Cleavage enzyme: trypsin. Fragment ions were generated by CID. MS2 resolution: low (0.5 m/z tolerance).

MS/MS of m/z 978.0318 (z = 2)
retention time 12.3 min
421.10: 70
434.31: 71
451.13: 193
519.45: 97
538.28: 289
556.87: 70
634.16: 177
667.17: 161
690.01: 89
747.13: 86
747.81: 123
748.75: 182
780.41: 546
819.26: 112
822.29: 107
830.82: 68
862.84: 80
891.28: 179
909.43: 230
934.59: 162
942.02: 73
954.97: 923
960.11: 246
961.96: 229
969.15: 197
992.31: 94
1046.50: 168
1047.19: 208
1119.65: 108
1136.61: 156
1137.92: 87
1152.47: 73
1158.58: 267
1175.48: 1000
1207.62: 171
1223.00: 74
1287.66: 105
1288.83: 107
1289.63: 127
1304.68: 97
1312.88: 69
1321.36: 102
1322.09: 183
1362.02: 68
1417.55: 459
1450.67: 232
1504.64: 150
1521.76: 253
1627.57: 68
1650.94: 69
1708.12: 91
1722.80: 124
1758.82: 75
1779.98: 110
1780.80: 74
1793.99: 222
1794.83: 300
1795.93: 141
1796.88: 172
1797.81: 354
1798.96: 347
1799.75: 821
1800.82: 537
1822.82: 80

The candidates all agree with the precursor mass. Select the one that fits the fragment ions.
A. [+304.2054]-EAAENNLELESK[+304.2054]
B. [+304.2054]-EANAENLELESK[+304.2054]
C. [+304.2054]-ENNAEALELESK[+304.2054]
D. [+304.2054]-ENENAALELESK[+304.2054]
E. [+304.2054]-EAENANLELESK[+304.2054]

The answer is [+304.2054]-EAENANLELESK[+304.2054], option E.

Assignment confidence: 99%
What each peak is:
- y1, 451.13
- y2, 538.28
- b3, 634.16
- y3, 667.17
- y4, 780.41
- b5, 819.26
- y5, 909.43
- prec-H2O²⁺, 969.15
- b7, 1046.50
- y7, 1136.61
- b8-NH3, 1158.58
- b8, 1175.48
- y8, 1207.62
- y9-NH3, 1304.68
- b10, 1417.55
- y10, 1450.67
- b11, 1504.64
- y11, 1521.76